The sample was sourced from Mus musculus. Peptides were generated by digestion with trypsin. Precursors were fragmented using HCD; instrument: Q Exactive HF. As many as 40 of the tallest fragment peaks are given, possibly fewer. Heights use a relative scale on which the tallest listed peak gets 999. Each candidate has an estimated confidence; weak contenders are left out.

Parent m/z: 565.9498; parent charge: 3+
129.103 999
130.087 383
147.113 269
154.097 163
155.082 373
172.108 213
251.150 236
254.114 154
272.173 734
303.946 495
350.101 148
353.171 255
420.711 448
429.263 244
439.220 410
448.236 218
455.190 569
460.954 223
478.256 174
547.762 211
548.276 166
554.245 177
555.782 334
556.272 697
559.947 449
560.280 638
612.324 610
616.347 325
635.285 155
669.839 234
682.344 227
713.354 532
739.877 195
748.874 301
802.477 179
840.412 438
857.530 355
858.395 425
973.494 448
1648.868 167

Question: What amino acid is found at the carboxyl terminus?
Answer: The residue is lysine (K).

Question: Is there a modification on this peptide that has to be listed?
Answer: No, there is none to report.

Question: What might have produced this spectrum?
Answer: QAASDIHYKKDYEK (prob. 99%)

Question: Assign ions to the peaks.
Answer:
129.103 → y1-H2O
560.280 → parent-NH3+++
612.324 → y9++
455.190 → b5-H2O
713.354 → y11++
559.947 → parent-H2O+++
973.494 → y7
439.220 → y3
130.087 → y1-NH3
555.782 → y8++
748.874 → y12++
147.113 → y1
353.171 → b7-H2O++
251.150 → int IH
669.839 → y10++
682.344 → y5
172.108 → a2
554.245 → y4
254.114 → b3-NH3

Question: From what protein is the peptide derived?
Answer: Nebulin (Neb, A0A571BF58), residues 1076 to 1089.

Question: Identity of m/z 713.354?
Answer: Ion y11++ is the peak at m/z 713.354: the last 11 residues (SDIHYKKDYEK), charge 2+.